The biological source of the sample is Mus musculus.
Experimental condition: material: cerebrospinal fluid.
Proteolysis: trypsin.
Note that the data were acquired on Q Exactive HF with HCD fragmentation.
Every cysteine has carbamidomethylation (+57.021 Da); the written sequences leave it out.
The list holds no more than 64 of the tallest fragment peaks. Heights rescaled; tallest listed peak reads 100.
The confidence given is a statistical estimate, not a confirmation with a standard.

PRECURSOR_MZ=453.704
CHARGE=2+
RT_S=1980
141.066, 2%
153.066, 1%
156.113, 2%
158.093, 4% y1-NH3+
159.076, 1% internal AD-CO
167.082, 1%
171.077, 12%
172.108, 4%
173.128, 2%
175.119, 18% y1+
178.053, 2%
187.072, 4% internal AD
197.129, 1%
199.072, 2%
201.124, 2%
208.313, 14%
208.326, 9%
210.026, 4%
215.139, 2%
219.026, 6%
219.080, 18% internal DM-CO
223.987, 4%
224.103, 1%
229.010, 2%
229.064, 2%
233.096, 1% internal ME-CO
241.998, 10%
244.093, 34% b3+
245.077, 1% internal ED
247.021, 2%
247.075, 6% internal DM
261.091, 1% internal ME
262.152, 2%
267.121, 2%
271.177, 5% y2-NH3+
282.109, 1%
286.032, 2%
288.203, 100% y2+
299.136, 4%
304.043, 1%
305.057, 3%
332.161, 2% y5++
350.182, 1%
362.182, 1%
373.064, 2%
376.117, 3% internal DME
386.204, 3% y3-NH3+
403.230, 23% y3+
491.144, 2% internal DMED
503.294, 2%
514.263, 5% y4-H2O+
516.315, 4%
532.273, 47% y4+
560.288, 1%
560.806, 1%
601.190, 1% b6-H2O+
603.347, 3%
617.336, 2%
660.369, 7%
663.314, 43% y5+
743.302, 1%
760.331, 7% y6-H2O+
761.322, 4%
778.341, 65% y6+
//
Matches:
* GADMEDLR (confident)
Modifications: none | Share of listed intensity explained: 75% | Bonds covered: 6 of 7 | Precursor neutral mass: 905.393 Da | Peptide ends: one end was not made by the enzyme | Order not shown by the fragments: G1-A2